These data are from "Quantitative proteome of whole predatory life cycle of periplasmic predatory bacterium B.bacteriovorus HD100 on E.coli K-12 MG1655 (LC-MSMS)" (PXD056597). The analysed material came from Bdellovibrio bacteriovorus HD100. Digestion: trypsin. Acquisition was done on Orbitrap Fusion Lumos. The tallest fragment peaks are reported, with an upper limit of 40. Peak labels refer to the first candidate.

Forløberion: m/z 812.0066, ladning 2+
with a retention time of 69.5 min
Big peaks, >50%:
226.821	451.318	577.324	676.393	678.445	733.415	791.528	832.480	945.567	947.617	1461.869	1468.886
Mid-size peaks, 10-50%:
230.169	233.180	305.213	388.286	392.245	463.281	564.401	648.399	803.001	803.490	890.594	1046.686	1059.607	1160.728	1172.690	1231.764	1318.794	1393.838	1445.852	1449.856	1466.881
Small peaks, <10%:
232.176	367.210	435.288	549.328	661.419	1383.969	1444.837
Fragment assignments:
* 305.213 = cleaved tag
* 392.245 = b1
* 435.288 = a2
* 451.318 = y1
* 463.281 = b2
* 549.328 = a3
* 564.401 = y2
* 577.324 = b3
* 648.399 = a4
* 661.419 = y3-17
* 676.393 = b4
* 678.445 = y3
* 733.415 = b5
* 791.528 = y4
* 803.001 = parent-18^2
* 803.490 = parent-17^2
* 832.480 = b6
* 890.594 = y5
* 945.567 = b7
* 947.617 = y6
* 1046.686 = y7
* 1059.607 = b8
* 1160.728 = y8
* 1172.690 = b9
* 1231.764 = y9
Putative IDs:
#1 [+304.2071]-SANVGVLNLK[+304.2071] 0.99
Calculated monoisotopic mass: 1622.0012 Da
Explained intensity: 71%
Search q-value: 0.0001
Stretches of unproven order: none